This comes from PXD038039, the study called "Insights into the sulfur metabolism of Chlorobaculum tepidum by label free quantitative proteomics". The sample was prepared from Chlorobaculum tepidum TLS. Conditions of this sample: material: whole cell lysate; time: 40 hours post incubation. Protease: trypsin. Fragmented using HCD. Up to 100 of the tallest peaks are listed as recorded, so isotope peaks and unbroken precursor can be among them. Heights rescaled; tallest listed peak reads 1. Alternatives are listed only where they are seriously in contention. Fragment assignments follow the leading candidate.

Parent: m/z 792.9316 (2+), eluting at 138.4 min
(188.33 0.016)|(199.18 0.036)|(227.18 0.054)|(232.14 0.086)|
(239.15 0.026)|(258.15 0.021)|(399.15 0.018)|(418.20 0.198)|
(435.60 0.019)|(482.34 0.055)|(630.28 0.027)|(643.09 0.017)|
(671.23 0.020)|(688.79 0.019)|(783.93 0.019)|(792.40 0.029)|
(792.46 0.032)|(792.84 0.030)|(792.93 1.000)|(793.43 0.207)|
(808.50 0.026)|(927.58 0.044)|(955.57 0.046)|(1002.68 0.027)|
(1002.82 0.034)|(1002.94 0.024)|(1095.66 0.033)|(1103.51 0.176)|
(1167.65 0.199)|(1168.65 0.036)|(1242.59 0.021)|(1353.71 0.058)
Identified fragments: 232.14: y2; 418.20: y4; 630.28: y6; 1103.51: y11; 227.18: b2; 482.34: b4; 808.50: b8; 955.57: b9; 1167.65: b11; 1353.71: b13; 1242.59: y12-NH3; 199.18: a2; 927.58: a9; 783.93: precursor-H2O++; 792.93: precursor++; 399.15: PDGE internal; 793.43: precursor++ 13C; 1168.65: b11 13C
Suggested sequence: LLVRPASAFPDGEGR
Probability correct: 90%
Mods: none
Molecular formula: C70H113N21O21
Theoretical neutral mass: 1583.8420 Da
Error: +4.2 ppm
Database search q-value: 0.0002
From protein: Thioredoxin (CT1215, Q8KD40)
Protein positions: 188-202
Organism: Chlorobaculum tepidum